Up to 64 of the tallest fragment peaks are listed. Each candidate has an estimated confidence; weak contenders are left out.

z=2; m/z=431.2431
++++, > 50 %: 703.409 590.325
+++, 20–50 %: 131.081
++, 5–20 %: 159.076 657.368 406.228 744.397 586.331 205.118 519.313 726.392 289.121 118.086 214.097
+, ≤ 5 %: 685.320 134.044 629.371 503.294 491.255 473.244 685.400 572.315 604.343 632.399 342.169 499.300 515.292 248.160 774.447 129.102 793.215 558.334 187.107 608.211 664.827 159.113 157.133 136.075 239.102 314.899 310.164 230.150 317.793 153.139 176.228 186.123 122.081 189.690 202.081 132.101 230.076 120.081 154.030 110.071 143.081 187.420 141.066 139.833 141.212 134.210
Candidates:
- SAISRAASV | near certain, 99%
Backbone bonds with an ion: 8 of 8
Neutral mass: 860.472 Da
Labelled peaks: y1 = 118.086; a2 = 131.081; b2-H2O = 141.066; internal-AA = 143.081; b2 = 159.076; y2-H2O = 187.107; y2 = 205.118; y5 = 503.294; b5 = 515.292; a6 = 558.334; y6-H2O = 572.315; b6 = 586.331; y6 = 590.325; a7 = 629.371; b7 = 657.368; y7-H2O = 685.400; y7 = 703.409; b8-H2O = 726.392; b8 = 744.397; y8 = 774.447

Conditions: The sample derives from Homo sapiens. Sample details: strain: CD4.221 HLA-C*03:03 transfectant; material: B cell line cells; treatment: HIV-1 NL4-3 infection; extract: HLA class I-bound peptides (W6/32 immunoprecipitation). The experiment did not involve protease digestion of the sample. MS used: Orbitrap Fusion Lumos.